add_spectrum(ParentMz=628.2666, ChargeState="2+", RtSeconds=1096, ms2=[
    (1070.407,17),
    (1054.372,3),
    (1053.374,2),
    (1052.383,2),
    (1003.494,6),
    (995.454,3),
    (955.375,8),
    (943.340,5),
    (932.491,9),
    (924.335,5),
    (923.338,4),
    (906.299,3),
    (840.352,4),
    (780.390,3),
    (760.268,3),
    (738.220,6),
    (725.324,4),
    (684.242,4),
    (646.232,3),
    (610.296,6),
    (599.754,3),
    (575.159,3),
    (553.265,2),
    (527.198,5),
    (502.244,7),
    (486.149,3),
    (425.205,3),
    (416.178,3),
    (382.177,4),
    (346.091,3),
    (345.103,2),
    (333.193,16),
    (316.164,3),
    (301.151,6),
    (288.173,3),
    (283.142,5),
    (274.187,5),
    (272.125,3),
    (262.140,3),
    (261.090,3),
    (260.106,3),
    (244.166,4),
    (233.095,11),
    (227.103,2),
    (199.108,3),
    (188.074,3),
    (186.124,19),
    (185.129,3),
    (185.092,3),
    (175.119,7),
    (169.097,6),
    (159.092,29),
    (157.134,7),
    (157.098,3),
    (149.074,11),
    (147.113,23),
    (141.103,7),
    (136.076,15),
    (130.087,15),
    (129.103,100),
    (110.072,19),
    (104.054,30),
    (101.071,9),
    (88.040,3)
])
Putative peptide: GKDDDDNYWK 99%
Mods: none
Formula: C54H74N14O21
Calculated mass: 1254.5153 Da
Precursor error: +2.7 ppm
Intensity explained: 59%
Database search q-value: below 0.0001
Neutral mass: 1254.519 Da
Order not shown by the fragments: none
Assignments: [(147.113, "y1+"), (333.193, "y2+"), (610.296, "y4+"), (725.324, "y5+"), (840.352, "y6+"), (955.375, "y7+"), (1070.407, "y8+"), (599.754, "y9++"), (186.124, "b2+"), (301.151, "b3+"), (416.178, "b4+"), (646.232, "b6+"), (760.268, "b7+"), (923.338, "b8+"), (129.103, "y1-H2O+"), (130.087, "y1-NH3+"), (316.164, "y2-NH3+"), (1053.374, "y8-NH3+"), (527.198, "y8-NH3++"), (169.097, "b2-NH3+"), (283.142, "b3-H2O+"), (345.103, "internal-DDN"), (346.091, "internal-DDD"), (88.040, "Imm-D"), (136.076, "Imm-Y"), (159.092, "Imm-W"), (1054.372, "y8-NH3+ M+1")]

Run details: The proteins had been digested by trypsin. Dissociation method: HCD.